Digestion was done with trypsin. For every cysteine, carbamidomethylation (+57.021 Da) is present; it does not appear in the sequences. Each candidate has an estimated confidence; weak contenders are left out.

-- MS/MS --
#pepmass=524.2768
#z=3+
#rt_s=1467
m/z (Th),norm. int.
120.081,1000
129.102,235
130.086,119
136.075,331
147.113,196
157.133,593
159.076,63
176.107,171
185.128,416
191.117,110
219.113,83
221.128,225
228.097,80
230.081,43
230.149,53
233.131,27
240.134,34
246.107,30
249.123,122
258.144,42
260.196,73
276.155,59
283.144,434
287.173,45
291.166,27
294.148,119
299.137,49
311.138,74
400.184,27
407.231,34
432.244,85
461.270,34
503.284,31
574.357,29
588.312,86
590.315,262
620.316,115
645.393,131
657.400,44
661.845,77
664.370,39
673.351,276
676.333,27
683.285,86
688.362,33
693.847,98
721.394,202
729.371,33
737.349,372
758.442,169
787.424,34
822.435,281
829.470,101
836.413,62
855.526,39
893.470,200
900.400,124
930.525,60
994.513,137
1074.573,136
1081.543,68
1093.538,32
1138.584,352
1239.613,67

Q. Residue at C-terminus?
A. Lysine, symbol K.

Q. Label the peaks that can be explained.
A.
120.081	imm(F)
129.102	y1-H2O
130.086	y1-NH3
147.113	y1
157.133	a2
159.076	TG internal
185.128	b2
191.117	AF-CO internal
219.113	AF internal
221.128	FT-CO internal
228.097	TGS-H2O internal
230.149	y2-CH4SO
240.134	KE-H2O internal
246.107	TGS internal
249.123	FT internal
258.144	KE internal
287.173	TGK internal
294.148	y2
407.231	y3
588.312	y12-CH4SO++
620.316	y12++
664.370	y5
693.847	y13++
721.394	y6
729.371	y14++
758.442	y7-CH4SO
822.435	y7
893.470	y8
930.525	y9-CH4SO
994.513	y9
1074.573	y11-CH4SO
1081.543	y10
1138.584	y11
1239.613	y12

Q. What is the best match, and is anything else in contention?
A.
1) IAFTGSTATGKEIM(ox)K (0.99)
Likely interfering peptide: FYM(ox)SAGVEK (2+), giving y2 276.155, b2 311.138, y4 432.244, y5 503.284, y6 590.315, y7 737.349